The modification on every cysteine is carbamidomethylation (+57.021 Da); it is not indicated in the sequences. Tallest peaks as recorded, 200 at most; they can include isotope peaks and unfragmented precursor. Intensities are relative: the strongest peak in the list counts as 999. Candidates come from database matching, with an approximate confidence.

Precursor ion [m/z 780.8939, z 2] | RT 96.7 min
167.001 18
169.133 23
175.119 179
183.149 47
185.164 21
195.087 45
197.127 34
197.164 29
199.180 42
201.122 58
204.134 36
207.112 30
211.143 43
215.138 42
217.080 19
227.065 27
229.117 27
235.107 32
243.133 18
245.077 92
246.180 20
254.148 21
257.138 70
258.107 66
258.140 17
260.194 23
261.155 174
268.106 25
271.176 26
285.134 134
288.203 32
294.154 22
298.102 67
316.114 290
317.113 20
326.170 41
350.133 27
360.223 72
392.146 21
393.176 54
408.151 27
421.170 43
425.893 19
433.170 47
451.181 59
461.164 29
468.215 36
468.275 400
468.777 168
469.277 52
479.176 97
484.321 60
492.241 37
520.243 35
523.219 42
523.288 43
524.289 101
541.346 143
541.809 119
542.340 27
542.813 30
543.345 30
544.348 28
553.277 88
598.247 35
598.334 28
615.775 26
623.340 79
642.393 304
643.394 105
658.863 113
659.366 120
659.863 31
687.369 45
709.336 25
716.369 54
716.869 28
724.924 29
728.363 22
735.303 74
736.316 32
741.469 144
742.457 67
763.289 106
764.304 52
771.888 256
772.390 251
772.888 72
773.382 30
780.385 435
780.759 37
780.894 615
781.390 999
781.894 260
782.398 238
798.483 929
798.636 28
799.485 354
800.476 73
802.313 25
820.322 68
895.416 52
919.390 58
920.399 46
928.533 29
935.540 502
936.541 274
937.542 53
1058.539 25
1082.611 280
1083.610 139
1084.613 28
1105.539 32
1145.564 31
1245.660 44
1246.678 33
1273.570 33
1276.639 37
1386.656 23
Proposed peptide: EDAYFHGVTGPVIR
Confidence: near certain
Formula: C71H105N19O21 | Theoretical neutral mass: 1559.7732 Da | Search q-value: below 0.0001 | Species: Aquifex aeolicus | Neutral mass: 1559.773 Da | Order not shown by the fragments: P11-V12
Fragment matches:
m/z 169.13: int. PV-CO
m/z 175.12: y1
m/z 195.09: int. HG
m/z 197.13: int. PV
m/z 201.12: int. VT
m/z 207.11: int. AY-CO
m/z 217.08: a2
m/z 227.07: b2-H2O
m/z 235.11: int. AY
m/z 245.08: b2
m/z 254.15: int. GPV
m/z 257.14: int. FH-CO
m/z 258.14: int. FH-CO isotope
m/z 271.18: y2-NH3
m/z 285.13: int. FH
m/z 288.20: y2
m/z 294.15: int. HGV
m/z 298.10: b3-H2O
m/z 316.11: b3
m/z 350.13: int. DAY
m/z 451.18: a4
m/z 461.16: b4-H2O
m/z 468.28: y9++
m/z 468.78: y9++ isotope
m/z 469.28: y9++ 2nd isotope
m/z 479.18: b4
m/z 484.32: y4
m/z 541.35: y5
m/z 541.81: y10++
m/z 623.34: y11++
m/z 642.39: y6
m/z 643.39: y6 isotope
m/z 658.86: y12++
m/z 659.37: y12++ isotope
m/z 659.86: y12++ 2nd isotope
m/z 716.37: y13++
m/z 716.87: y13++ isotope
m/z 771.89: precursor-H2O++
m/z 772.39: precursor-H2O++ isotope
m/z 772.89: precursor-H2O++ 2nd isotope
m/z 773.38: precursor-H2O++ 3rd isotope
m/z 780.89: precursor++
m/z 781.39: precursor++ isotope
m/z 781.89: precursor++ 2nd isotope
m/z 782.40: precursor++ 3rd isotope
m/z 798.48: y8
m/z 799.49: y8 isotope
m/z 802.31: b7-H2O
m/z 820.32: b7
m/z 919.39: b8
m/z 920.40: b8 isotope
m/z 935.54: y9
m/z 936.54: y9 isotope
m/z 937.54: y9 2nd isotope
m/z 1082.61: y10
m/z 1083.61: y10 isotope
m/z 1084.61: y10 2nd isotope
m/z 1386.66: b13

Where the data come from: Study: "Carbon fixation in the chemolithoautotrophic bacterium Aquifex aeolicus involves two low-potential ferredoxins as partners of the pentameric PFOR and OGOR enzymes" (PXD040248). The sample under study is from Aquifex aeolicus. Digest: trypsin. Fragment spectra were generated by HCD and measured on Q Exactive.